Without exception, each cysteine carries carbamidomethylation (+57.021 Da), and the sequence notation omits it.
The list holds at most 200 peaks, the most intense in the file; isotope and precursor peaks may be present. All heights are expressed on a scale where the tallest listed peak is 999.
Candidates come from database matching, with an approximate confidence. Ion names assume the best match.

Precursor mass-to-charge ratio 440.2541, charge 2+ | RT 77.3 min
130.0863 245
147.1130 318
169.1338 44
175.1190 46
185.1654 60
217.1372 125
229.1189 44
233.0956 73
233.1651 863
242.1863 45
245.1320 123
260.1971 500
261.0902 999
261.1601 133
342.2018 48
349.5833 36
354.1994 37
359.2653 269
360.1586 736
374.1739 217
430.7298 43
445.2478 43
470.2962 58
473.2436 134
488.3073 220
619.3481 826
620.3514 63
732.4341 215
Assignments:
  130.0863 y1-NH3
  147.1130 y1
  217.1372 internal LM-CO
  229.1189 internal EV
  233.0956 internal ME-CO
  233.1651 a2
  242.1863 y2-H2O
  245.1320 internal LM
  260.1971 y2
  261.0902 internal ME
  261.1601 b2
  342.2018 internal EVL
  359.2653 y3
  360.1586 internal MEV
  374.1739 internal LME
  470.2962 y4-H2O
  473.2436 internal LMEV
  488.3073 y4
  619.3481 y5
  620.3514 y5+i
  732.4341 y6
Assignment: FLMEVLK
Certainty: near certain, 99%
Next best: -
Formula: C42H70N8O10S
Calculated mass: 878.4936 Da
Intensity explained: 95%
Bonds covered: 6 of 6
Protein's organism: Cajanus cajan
Neutral mass: 878.494 Da
Stretches of unproven order: none

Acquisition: Source species: Cajanus cajan. Cleaved with trypsin. These spectra were measured on Q Exactive HF.